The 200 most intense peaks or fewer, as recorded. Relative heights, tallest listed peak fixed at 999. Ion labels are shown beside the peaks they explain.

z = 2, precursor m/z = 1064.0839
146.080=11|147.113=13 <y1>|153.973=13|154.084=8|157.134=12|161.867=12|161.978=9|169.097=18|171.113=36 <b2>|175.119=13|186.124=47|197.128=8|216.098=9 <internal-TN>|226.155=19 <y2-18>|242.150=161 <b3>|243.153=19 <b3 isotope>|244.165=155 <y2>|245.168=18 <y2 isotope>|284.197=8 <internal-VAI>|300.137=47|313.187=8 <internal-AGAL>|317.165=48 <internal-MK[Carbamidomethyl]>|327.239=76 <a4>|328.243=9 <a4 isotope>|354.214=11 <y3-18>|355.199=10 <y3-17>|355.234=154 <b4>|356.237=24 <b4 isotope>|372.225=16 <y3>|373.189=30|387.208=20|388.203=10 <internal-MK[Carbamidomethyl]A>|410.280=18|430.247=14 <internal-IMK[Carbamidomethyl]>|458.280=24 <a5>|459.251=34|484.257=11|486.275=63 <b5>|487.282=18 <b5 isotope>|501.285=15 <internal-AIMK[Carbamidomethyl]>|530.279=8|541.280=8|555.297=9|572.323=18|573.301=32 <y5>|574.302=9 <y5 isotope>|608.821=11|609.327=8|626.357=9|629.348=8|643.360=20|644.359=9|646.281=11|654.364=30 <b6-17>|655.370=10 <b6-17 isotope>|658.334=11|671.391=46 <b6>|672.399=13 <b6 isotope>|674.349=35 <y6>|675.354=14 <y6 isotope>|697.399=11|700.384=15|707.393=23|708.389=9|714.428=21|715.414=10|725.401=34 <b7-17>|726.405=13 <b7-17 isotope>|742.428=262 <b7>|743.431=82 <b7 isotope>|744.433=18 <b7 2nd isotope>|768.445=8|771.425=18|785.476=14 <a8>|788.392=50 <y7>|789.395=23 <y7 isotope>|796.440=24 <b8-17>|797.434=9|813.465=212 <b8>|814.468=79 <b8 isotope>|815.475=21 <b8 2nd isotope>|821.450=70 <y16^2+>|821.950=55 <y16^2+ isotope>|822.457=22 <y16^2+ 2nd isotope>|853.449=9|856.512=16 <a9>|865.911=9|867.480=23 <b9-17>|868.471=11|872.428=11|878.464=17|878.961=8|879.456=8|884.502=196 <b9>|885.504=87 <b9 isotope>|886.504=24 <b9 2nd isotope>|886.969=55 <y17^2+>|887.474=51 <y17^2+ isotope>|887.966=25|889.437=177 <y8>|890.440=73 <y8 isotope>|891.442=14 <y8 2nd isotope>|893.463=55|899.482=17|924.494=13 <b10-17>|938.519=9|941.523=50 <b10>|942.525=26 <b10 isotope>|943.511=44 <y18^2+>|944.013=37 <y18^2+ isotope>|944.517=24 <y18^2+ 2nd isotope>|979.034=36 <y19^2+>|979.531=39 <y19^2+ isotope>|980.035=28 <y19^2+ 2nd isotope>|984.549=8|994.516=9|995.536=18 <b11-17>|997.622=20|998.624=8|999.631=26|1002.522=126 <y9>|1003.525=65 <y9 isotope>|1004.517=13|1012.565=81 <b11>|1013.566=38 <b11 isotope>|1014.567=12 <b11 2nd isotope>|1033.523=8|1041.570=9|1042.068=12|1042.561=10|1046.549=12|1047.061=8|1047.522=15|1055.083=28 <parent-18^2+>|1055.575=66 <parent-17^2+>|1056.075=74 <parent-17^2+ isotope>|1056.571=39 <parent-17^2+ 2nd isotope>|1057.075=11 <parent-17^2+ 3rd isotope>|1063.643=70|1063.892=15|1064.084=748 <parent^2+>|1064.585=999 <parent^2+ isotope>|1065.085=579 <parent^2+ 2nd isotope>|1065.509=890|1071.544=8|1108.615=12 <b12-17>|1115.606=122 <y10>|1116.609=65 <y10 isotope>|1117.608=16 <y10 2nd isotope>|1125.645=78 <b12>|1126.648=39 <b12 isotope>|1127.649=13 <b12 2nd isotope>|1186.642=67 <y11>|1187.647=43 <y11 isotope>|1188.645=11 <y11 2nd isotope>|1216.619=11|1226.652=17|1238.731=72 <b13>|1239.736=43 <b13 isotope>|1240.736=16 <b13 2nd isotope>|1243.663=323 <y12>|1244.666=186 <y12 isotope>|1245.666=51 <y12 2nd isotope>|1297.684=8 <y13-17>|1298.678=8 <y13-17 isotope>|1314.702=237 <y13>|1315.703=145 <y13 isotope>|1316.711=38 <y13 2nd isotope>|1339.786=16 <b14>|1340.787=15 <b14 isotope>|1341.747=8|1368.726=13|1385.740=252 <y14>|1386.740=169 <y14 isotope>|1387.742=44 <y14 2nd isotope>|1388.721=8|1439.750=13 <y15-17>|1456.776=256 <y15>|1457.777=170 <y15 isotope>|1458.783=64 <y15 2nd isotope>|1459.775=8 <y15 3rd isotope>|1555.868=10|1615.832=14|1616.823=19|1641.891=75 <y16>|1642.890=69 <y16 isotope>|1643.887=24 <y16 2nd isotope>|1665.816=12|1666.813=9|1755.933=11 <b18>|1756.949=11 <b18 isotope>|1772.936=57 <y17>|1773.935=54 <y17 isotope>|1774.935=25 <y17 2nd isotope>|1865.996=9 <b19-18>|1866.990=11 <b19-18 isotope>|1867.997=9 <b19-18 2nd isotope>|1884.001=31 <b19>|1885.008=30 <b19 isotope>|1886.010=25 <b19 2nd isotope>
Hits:
#1 AVAIMK[Carbamidomethyl]AAAGALITNTNSQPK (confidence 90%)
Modifications: carbamidomethylation on K6
Molecular formula: C91H159N27O29S
Matched intensity: 82%
Bonds covered: 18 of 20
Precursor neutral mass: 2126.153 Da
Residues whose order the peaks leave open: A1-V2, N17-S18

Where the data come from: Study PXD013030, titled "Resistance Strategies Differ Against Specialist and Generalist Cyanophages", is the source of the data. Experimental condition: organism: Synechococcus; treatment: cyanophage infection. Cleavage enzyme: trypsin. Mass spectrometer Q Exactive, fragmentation HCD.